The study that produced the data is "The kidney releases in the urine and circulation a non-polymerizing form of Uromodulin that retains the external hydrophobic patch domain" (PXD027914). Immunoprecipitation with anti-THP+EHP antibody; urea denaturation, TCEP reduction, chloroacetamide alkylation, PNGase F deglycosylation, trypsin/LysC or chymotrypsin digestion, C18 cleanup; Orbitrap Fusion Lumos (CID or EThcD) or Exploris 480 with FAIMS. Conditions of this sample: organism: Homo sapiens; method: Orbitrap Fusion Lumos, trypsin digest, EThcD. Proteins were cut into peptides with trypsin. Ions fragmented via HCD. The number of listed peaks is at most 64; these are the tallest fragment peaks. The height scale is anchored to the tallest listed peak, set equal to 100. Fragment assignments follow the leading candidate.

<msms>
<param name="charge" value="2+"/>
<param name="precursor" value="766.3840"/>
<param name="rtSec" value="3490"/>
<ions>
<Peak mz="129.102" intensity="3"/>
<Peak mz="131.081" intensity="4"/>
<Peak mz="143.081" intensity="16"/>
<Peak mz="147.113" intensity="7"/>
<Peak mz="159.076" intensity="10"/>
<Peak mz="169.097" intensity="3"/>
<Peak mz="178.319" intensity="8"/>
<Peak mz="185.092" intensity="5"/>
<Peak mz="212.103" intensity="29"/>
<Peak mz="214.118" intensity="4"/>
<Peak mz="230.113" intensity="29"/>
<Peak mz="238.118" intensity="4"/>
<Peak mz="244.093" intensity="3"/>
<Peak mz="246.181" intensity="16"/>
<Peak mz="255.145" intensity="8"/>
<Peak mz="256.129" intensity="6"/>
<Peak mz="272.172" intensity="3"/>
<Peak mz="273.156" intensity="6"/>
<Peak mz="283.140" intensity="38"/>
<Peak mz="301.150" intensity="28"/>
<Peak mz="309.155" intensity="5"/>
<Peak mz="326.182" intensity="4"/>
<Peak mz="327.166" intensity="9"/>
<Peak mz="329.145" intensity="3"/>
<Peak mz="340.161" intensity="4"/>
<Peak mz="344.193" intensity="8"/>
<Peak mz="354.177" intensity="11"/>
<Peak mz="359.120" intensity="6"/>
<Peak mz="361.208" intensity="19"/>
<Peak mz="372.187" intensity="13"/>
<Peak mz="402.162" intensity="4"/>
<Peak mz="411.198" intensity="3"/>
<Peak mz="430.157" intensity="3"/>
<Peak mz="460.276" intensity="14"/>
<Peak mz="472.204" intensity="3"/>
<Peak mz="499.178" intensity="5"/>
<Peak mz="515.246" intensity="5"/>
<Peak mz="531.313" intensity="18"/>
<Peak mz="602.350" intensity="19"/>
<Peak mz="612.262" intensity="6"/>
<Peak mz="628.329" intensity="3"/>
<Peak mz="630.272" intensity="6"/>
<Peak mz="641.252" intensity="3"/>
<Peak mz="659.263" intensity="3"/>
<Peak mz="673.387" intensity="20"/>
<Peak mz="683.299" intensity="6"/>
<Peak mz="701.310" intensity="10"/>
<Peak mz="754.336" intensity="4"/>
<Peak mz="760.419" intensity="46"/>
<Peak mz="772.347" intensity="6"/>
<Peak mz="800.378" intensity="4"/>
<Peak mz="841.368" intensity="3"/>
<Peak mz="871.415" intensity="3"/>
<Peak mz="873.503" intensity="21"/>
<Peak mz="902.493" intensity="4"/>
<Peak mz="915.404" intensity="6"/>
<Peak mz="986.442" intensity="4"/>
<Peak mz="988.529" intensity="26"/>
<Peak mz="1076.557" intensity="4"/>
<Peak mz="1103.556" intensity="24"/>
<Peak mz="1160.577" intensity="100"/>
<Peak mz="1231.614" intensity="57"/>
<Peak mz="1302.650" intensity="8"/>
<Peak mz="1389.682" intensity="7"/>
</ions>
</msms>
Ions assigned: 147.113 y1 +K; 246.181 y2 +V; 361.208 y3 +D; 460.276 y4 +V; 531.313 y5 +A; 602.350 y6 +A; 673.387 y7 +A; 760.419 y8 +S; 873.503 y9 +L; 988.529 y10 +D; 1103.556 y11 +D; 1160.577 y12 +G; 1231.614 y13 +A; 1302.650 y14 +A; 1389.682 y15 +S; 143.081 b2 +AA; 230.113 b3 +S; 301.150 b4 +A; 372.187 b5 +A; 659.263 b8 +GDD; 772.347 b9 +L; 129.102 y1-H2O; 212.103 b3-H2O; 283.140 b4-H2O; 354.177 b5-H2O; 411.198 b6-H2O; 641.252 b8-H2O; 754.336 b9-H2O; 841.368 b10-H2O; 273.156 a4; 344.193 a5; 131.081 int. AS-CO; 159.076 int. AS; 214.118 int. AAA; 244.093 int. AGD; 359.120 int. AGDD
Proposed peptides: {"AASAAGDDLSAAAVDVK": "near certain"}
Modifications: none; Theoretical neutral mass: 1530.7526 Da; Precursor mass error: +0.6 ppm; Bonds covered: 15 of 16; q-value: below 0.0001; Measured neutral mass: 1530.753 Da